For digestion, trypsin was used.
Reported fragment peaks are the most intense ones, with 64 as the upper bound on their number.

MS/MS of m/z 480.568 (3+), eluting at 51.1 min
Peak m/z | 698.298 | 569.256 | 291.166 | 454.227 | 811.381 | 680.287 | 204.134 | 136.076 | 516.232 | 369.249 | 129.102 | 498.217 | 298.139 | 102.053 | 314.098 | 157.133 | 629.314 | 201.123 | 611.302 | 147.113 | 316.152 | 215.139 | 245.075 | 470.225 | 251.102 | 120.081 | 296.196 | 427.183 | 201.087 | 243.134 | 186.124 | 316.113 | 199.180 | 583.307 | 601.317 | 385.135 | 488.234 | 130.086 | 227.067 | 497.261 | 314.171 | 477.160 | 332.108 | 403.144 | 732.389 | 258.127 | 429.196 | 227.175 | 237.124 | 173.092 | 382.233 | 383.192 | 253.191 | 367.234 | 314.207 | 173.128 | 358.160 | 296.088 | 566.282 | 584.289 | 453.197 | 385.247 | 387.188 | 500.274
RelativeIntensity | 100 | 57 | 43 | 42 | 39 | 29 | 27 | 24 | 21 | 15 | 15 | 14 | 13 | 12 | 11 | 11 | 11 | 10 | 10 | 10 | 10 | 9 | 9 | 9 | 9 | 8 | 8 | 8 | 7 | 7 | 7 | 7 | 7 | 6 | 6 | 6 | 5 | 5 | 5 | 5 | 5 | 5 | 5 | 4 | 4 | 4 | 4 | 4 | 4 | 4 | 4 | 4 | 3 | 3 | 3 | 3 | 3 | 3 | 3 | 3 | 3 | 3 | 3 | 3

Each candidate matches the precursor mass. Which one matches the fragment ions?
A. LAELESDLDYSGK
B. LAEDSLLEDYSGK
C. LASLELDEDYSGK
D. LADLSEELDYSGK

B, that is, LAEDSLLEDYSGK. How many b and y ions does each candidate match? 6 for A, 11 for B, 7 for C and 8 for D.

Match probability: 0.99
Assigned peaks: 129.102 (y1-H2O), 130.086 (y1-NH3), 136.076 (imm. Y), 147.113 (y1), 157.133 (a2), 173.092 (AE-CO internal), 173.128 (SL-CO internal), 186.124 (y2-H2O), 199.180 (LL-CO internal), 201.087 (AE internal), 201.123 (SL internal), 204.134 (y2), 215.139 (LE-CO internal), 227.067 (ED-H2O internal), 227.175 (LL internal), 243.134 (LE internal), 245.075 (ED internal), 251.102 (YS internal), 291.166 (y3), 296.196 (SLL-H2O internal), 298.139 (DSL-H2O internal), 314.098 (EDS-H2O internal), 314.171 (b3), 314.207 (SLL internal), 316.113 (AED internal), 316.152 (DSL internal), 332.108 (EDS internal), 358.160 (LED internal), 403.144 (AEDS internal), 429.196 (b4), 454.227 (y4), 488.234 (a5), 498.217 (b5-H2O), 516.232 (b5), 569.256 (y5), 601.317 (a6), 611.302 (b6-H2O), 629.314 (b6), 680.287 (y6-H2O), 698.298 (y6), 811.381 (y7)